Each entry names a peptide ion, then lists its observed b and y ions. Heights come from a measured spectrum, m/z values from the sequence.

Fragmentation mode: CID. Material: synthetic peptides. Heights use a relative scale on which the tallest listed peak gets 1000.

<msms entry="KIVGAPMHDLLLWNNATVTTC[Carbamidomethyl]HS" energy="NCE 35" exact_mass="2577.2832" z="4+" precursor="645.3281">
<mz>591.987 605.235 805.351 625.670 568.308 704.000 704.303 588.334 887.477 737.916 851.958 692.375 794.937 938.001 504.187 403.139 403.179 531.792 658.693 817.403 876.388 987.535 530.294 492.279 469.313 726.058 352.655 941.449 779.401 779.709 758.864 417.736 702.322 495.719 815.406 475.250 438.698 990.431 834.465 746.686 242.186 398.276 1062.576 243.109 430.253 727.679 341.255 697.407 949.492 235.160 671.649 1055.496 303.121 1088.583 349.207 317.169 1104.474 1119.525 278.827 1175.661 252.597 202.073 1168.598 1169.059 1006.969 1474.824 1288.745 199.642</mz>
<intensity>1000 515 419 360 305 286 286 269 251 199 167 160 150 122 105 100 100 100 94 78 63 58 54 54 43 35 35 34 33 33 32 31 31 29 28 28 27 27 23 22 22 22 22 19 19 18 17 16 15 14 11 11 11 9 7 6 6 5 4 4 4 3 3 3 2 1 1 1</intensity>
<assignment>"b(16)^3+" "y(5)" "y(7)" "b(17)^3+" "b(15)^3+" "y(18)^3+" "y(6)" "b(11)^2+" "b(16)^2+" "b(13)^2+" "b(15)^2+" "b(19)^3+" "b(14)^2+" "b(17)^2+" "y(4)" "y(3)" "y(7)^2+" "b(10)^2+" "b(18)^3+" "y(22)^3+" "y(8)" "b(18)^2+" "b(14)^3+" "b(13)^3+" "b(5)" "b(20)^3+" "y(6)^2+" "y(16)^2+" "b(21)^3+" "y(21)^3+" "y(13)^2+" "b(8)^2+" "y(12)^2+" "y(9)^2+" "y(14)^2+" "b(9)^2+" "y(8)^2+" "y(9)" "b(8)" "y(20)^3+" "b(2)" "b(4)" "b(10)" "y(2)" "b(12)^3+" "y(19)^3+" "b(3)" "b(7)" "b(9)" "b(5)^2+" "y(17)^3+" "y(18)^2+" "y(5)^2+" "b(20)^2+" "b(7)^2+" "b(9)^3+" "y(10)" "y(20)^2+" "b(8)^3+" "b(11)" "y(4)^2+" "y(3)^2+" "b(21)^2+" "y(21)^2+" "y(17)^2+" "b(13)" "b(12)" "b(4)^2+"</assignment>
</msms>

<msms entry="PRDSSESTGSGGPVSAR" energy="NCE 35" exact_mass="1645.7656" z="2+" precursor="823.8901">
<mz>975.485 1278.592 672.295 1393.619 787.406 369.188 1118.471 643.352 888.453 1472.661 1314.592 1191.560 775.364 1104.528 586.331 254.161 730.384 1061.449 529.309 759.327 701.316 1004.428 333.188 917.396 860.374 456.220 639.800 543.252 559.739 608.265 1401.624 657.800 736.834 432.257 596.284 531.228 1215.524 246.156 394.206 552.768 697.313 502.718 488.246 459.202</mz>
<intensity>1000 682 616 514 384 266 252 229 228 203 188 167 148 140 139 138 113 106 103 88 73 72 70 68 58 43 40 40 36 34 31 28 18 12 11 10 9 9 8 7 7 7 5 3</intensity>
<assignment>"y(11)" "y(14)" "b(6)" "y(15)" "y(9)" "b(3)" "b(12)" "y(7)" "y(10)" "b(16)" "b(14)" "y(13)" "y(16)^2+" "y(12)" "y(6)" "b(2)" "y(8)" "b(11)" "y(5)" "b(7)" "b(15)^2+" "b(10)" "y(3)" "b(9)" "b(8)" "b(4)" "y(14)^2+" "b(5)" "b(12)^2+" "b(13)^2+" "b(15)" "b(14)^2+" "b(16)^2+" "y(4)" "y(13)^2+" "b(11)^2+" "b(13)" "y(2)" "y(9)^2+" "y(12)^2+" "y(15)^2+" "b(10)^2+" "y(11)^2+" "b(9)^2+"</assignment>
</msms>

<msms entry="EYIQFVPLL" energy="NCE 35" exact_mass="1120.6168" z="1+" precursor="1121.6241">
<mz>780.393 990.529 877.445 681.324 441.307 588.376 716.434 534.256 342.239 406.197 829.518 992.582</mz>
<intensity>1000 480 80 79 22 21 13 13 11 9 8 4</intensity>
<assignment>"b(6)" "b(8)" "b(7)" "b(5)" "y(4)" "y(5)" "y(6)" "b(4)" "y(3)" "b(3)" "y(7)" "y(8)"</assignment>
</msms>

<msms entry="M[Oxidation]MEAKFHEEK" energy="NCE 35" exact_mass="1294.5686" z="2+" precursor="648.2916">
<mz>575.239 888.457 1020.428 689.325 408.126 1017.500 542.257 279.083 479.163 1149.470 405.198 276.155 891.385 817.420 510.717 754.326 1148.541 409.214 446.196</mz>
<intensity>1000 521 490 396 361 309 267 216 199 193 191 179 170 130 110 83 75 30 10</intensity>
<assignment>"b(9)^2+" "y(7)" "b(8)" "y(5)" "b(3)" "y(8)" "y(4)" "b(2)" "b(4)" "b(9)" "y(3)" "y(2)" "b(7)" "y(6)" "b(8)^2+" "b(6)" "y(9)" "y(6)^2+" "b(7)^2+"</assignment>
</msms>

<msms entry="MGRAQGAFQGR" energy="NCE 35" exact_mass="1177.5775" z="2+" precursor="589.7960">
<mz>834.422 635.326 763.385 819.393 672.325 507.267 1004.473 947.452 345.170 544.266 578.305 495.765 360.199 416.207 524.276 601.287 232.140 175.119 474.229 502.740 410.200 189.069 301.147 336.666 382.196 318.167 272.637 1047.544 990.523</mz>
<intensity>1000 831 462 447 418 374 368 342 290 244 158 136 103 103 89 86 82 62 42 36 24 22 17 17 13 7 5 2 1</intensity>
<assignment>"y(8)" "y(6)" "y(7)" "b(8)" "b(7)" "y(4)" "b(10)" "b(9)" "b(3)" "b(5)" "y(5)" "y(9)^2+" "y(3)" "b(4)" "y(10)^2+" "b(6)" "y(2)" "y(1)" "b(9)^2+" "b(10)^2+" "b(8)^2+" "b(2)" "b(6)^2+" "b(7)^2+" "y(7)^2+" "y(6)^2+" "b(5)^2+" "y(10)" "y(9)"</assignment>
</msms>

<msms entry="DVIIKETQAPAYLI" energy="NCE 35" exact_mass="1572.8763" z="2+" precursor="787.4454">
<mz>998.552 576.339 927.515 721.898 647.376 665.356 1329.705 1166.642 775.435 680.398 583.824 876.483 1005.525 698.408 1133.620 328.187 441.271 799.456 408.249 245.186 1246.704 569.366 548.306 567.314 1095.604 479.286 400.232 1442.789 464.261 1359.788</mz>
<intensity>1000 765 715 687 667 464 218 179 165 117 108 108 97 96 93 85 84 74 52 51 51 37 25 24 17 14 6 6 6 3</intensity>
<assignment>"b(9)" "y(5)" "b(8)" "b(13)^2+" "y(6)" "b(12)^2+" "b(12)" "b(11)" "y(7)" "y(12)^2+" "b(11)^2+" "y(8)" "y(9)" "b(6)" "y(10)" "b(3)" "b(4)" "b(7)" "y(3)" "y(2)" "y(11)" "b(5)" "b(10)^2+" "y(10)^2+" "b(10)" "y(4)" "b(7)^2+" "b(13)" "b(8)^2+" "y(12)"</assignment>
</msms>

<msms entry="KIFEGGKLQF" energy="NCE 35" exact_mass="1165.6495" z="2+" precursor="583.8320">
<mz>925.478 575.319 649.367 1038.562 501.293 760.435 778.409 873.519 242.186 518.297 632.340 389.255 294.145 407.229 437.263 592.345 535.324 1001.578 463.243 325.187 166.086 380.721</mz>
<intensity>1000 559 508 406 397 387 270 267 179 171 151 96 72 47 42 41 40 37 16 15 11 6</intensity>
<assignment>"y(8)" "b(5)" "y(6)" "y(9)" "b(9)^2+" "b(7)" "y(7)" "b(8)" "b(2)" "b(4)" "b(6)" "b(3)" "y(2)" "y(3)" "b(8)^2+" "y(5)" "y(4)" "b(9)" "y(8)^2+" "y(6)^2+" "y(1)" "b(7)^2+"</assignment>
</msms>

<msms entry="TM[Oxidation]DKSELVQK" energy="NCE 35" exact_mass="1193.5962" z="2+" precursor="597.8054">
<mz>579.244 703.398 1048.498 920.439 946.520 487.324 831.493 821.371 460.723 374.240 547.282 473.764 275.171 616.366 411.189 364.117 708.287 524.753 416.250 249.090 492.212 352.203</mz>
<intensity>1000 432 343 329 316 312 233 216 183 178 177 169 149 120 115 105 96 92 88 87 69 27</intensity>
<assignment>"b(5)" "y(6)" "b(9)" "b(8)" "y(8)" "y(4)" "y(7)" "b(7)" "b(8)^2+" "y(3)" "y(9)^2+" "y(8)^2+" "y(2)" "y(5)" "b(7)^2+" "b(3)" "b(6)" "b(9)^2+" "y(7)^2+" "b(2)" "b(4)" "y(6)^2+"</assignment>
</msms>